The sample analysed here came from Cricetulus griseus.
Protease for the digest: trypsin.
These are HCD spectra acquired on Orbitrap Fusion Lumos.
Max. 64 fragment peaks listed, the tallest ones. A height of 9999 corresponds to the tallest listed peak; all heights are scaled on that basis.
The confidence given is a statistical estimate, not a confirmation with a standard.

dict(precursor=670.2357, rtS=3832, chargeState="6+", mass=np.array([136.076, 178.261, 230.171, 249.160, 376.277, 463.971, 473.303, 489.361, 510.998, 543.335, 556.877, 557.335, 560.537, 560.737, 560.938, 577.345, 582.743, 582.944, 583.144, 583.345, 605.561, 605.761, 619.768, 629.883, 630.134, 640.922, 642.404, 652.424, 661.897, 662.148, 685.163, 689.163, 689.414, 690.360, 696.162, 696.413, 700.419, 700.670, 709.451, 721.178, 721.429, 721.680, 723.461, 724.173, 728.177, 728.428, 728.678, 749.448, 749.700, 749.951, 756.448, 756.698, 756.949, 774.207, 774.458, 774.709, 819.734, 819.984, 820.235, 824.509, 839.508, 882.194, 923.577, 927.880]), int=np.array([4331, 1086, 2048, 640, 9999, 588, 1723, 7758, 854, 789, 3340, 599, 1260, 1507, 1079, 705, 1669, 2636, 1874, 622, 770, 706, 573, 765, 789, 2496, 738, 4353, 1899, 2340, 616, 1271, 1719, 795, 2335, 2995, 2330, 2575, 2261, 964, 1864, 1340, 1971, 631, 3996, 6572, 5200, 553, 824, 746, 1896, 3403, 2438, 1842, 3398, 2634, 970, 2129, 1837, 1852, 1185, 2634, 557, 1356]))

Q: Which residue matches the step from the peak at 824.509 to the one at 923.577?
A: The residue mass of valine (V) is 99.068, which matches the gap of 99.068.

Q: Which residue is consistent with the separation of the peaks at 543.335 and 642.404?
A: The step is 99.069; valine (V) has residue mass 99.068 and matches it.

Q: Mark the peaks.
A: y1 at 376.277, y2 at 489.361, y3 at 652.424, imm(Y) at 136.076, b6++ at 556.877, b17+++ at 882.194, b8++ at 640.922, b9++ at 709.451, intact tag at 230.171, y4 at 723.461, y5 at 824.509, b9+++ at 473.303, b18+++ at 927.880, b16+++ at 839.508, b10+++ at 510.998, b3 at 543.335, b4 at 642.404, y6 at 923.577

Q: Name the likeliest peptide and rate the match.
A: {"[+229.1629]-ALEVIK[+229.1629]PAHILQEK[+229.1629]EEQHQLAVTAYLK[+229.1629]": 0.99}

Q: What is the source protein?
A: Eukaryotic translation initiation factor 3 subunit A (EIF3A, A0A061IEX0), residues 558 to 584.

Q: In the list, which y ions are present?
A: y1, y2, y3, y4, y5 and y6.

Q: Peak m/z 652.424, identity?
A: The ion y3 gives the peak at m/z 652.424; it corresponds to the last 3 residues (YLK), charge 1+.